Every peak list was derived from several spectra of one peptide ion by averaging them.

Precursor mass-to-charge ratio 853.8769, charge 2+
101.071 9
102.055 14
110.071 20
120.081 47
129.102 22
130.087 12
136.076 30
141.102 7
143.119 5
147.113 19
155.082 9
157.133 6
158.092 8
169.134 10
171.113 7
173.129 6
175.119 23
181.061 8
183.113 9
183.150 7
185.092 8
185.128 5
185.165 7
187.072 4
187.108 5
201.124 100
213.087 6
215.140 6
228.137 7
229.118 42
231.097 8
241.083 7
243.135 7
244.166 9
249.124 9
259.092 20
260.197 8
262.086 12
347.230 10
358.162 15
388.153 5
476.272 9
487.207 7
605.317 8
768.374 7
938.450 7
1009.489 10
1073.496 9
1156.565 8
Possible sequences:
* DLEEFAM[Oxidation]SYEESLK [99%]
Modifications: oxidation on M7
Calculated mass: 1705.7393 Da
Bond coverage: 10 of 13
Species: Escherichia coli
Stretches of unproven order: D1-L2, A6-S8
Peak identities:
101.071 9 unknown
102.055 14 imm. E
110.071 20 unknown
120.081 47 imm. F
129.102 22 y1-18
130.087 12 y1-17
136.076 30 imm. Y
141.102 7 unknown
143.119 5 unknown
147.113 19 y1
155.082 9 unknown
157.133 6 unknown
158.092 8 unknown
169.134 10 unknown
171.113 7 unknown
173.129 6 unknown
175.119 23 unknown
181.061 8 unknown
183.113 9 unknown
183.150 7 unknown
185.092 8 unknown
185.128 5 unknown
185.165 7 unknown
187.072 4 unknown
187.108 5 unknown
201.124 100 a2
213.087 6 unknown
215.140 6 int(LE-28)
228.137 7 unknown
229.118 42 b2
231.097 8 int(EE-28)
241.083 7 int(EE-18)
243.135 7 int(LE)
244.166 9 unknown
249.124 9 unknown
259.092 20 int(EE)
260.197 8 y2
262.086 12 unknown
347.230 10 y3
358.162 15 b3
388.153 5 unknown
476.272 9 y4
487.207 7 b4
605.317 8 y5
768.374 7 y6
938.450 7 y8-64
1009.489 10 y9-64
1073.496 9 y9
1156.565 8 y10-64

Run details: In terms of species, the sample is from Escherichia coli. Dissociation method: HCD.